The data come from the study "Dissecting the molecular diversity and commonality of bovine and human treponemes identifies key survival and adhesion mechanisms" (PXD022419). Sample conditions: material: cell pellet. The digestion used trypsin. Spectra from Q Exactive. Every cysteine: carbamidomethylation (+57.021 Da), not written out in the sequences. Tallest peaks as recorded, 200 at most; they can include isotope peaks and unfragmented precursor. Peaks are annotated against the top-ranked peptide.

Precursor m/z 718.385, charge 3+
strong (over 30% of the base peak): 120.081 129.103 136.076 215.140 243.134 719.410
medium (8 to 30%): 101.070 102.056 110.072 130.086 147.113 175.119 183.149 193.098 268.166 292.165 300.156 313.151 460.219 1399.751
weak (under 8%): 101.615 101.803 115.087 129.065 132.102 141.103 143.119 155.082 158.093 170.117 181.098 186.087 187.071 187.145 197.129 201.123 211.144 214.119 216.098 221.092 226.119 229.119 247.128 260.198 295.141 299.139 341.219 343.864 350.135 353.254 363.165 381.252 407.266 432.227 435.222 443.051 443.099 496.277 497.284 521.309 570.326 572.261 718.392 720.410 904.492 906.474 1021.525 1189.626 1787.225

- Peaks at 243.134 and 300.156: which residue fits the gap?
  That is a gap of 57.022, so it matches glycine (G) (residue mass 57.021).

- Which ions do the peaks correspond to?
  101.070: immonium Q; 102.056: immonium E; 120.081: immonium F; 129.103: y1-18; 130.086: y1-17; 136.076: immonium Y; 147.113: y1; 158.093: internal GQ-28; 183.149: internal PL-28; 186.087: internal GQ; 187.071: internal EG; 193.098: internal GY-28; 201.123: internal LD-28; 211.144: internal PL; 215.140: a2; 216.098: internal TN; 221.092: internal GY; 226.119: internal QP; 229.119: internal LD; 243.134: b2; 260.198: y2; 268.166: internal PLG; 292.165: internal YK; 295.141: internal PTN-18; 300.156: b3; 313.151: internal PTN; 350.135: internal EGY; 363.165: internal TNF; 381.252: internal PLGL; 407.266: y3; 460.219: internal PTNF; 496.277: internal PLGLD; 497.284: internal PLGLD iso1; 521.309: y4; 904.492: y8; 1189.626: y11; 1399.751: y13

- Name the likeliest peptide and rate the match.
  LEGYYKPLGLDGQPTNFLK
P(correct): 0.99
Not ruled out: none

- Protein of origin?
  Ferredoxin (FUT82_13115, A0AAE6IV02, Treponema phagedenis), residues 175 to 193; number of other genes with the same peptide: 1.

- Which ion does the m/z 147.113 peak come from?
  The ion y1 accounts for m/z 147.113: the last residue (K), charge 1+.

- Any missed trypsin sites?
  The peptide contains none.